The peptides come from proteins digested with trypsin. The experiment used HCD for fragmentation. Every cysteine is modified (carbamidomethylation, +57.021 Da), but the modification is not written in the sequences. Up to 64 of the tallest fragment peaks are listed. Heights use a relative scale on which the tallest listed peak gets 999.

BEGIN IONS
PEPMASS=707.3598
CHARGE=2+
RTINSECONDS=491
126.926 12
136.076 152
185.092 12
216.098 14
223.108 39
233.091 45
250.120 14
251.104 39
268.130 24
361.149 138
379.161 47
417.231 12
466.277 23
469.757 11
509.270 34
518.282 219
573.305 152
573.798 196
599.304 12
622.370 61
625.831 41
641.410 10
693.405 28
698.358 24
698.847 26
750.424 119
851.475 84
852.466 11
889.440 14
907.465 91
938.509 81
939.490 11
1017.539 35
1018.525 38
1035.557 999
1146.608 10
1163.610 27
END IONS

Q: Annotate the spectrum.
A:
Imm-Y	136.076
int. PS	185.092
int. SQ	216.098
a2	223.108
b2-H2O	233.091
b2	251.104
b3-H2O	361.149
b3	379.161
y8-H2O²⁺	417.231
y3	466.277
y9²⁺	469.757
y10-H2O²⁺	509.270
y10²⁺	518.282
y11-H2O²⁺	573.305
y11-NH3²⁺	573.798
y5	622.370
y12²⁺	625.831
y6	693.405
precursor-H2O²⁺	698.358
precursor-NH3²⁺	698.847
y7	750.424
y8	851.475
y9	938.509
y10-H2O	1017.539
y10-NH3	1018.525
y10	1035.557
y11-NH3	1146.608
y11	1163.610

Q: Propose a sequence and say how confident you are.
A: YSQPSTGAGVYRK
Assignment confidence: secure, 99%

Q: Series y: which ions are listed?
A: y3, y5, y6, y7, y8, y9, y10, y11 and y12.